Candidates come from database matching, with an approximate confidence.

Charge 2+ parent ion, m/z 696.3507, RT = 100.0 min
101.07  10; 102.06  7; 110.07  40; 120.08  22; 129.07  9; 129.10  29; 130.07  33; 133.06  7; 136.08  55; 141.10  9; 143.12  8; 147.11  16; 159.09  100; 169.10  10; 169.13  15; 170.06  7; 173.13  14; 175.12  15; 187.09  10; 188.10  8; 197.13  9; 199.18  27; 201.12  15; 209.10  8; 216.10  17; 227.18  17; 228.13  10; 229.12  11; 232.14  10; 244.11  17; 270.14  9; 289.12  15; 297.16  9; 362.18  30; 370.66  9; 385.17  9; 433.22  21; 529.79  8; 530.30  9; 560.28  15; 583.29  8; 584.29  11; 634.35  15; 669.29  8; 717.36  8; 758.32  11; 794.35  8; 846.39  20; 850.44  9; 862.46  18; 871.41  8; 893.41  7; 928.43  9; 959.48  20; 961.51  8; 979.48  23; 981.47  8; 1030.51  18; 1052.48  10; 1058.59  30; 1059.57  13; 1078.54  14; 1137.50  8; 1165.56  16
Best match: [-17.0265]-QIHALENIEEGR (near certain, 99%)
Precursor mass error: +2.0 ppm
Backbone bonds with an ion: 7 of 11
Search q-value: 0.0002
Precursor neutral mass: 1390.687 Da
Stretches of unproven order: Q1-I2, N7-E10
Peak assignments: 110.07 imm. H, 362.18 b3, 433.22 b4, 846.39 y7, 959.48 y8, 1030.51 y9, 175.12 y1, 584.29 y10 2+, 101.07 imm. Q, 232.14 y2, 197.13 a2, 717.36 y6, 102.06 imm. E

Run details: The sample is from Arabidopsis thaliana. Recorded for this sample: material: seedlings; time: 8 days growth, 6 h biotin labelling; medium: liquid medium; extract: streptavidin-purified biotinylated proteins, on-bead trypsin digest. The digest was prepared with trypsin. Mass spectrometer: Q Exactive Plus.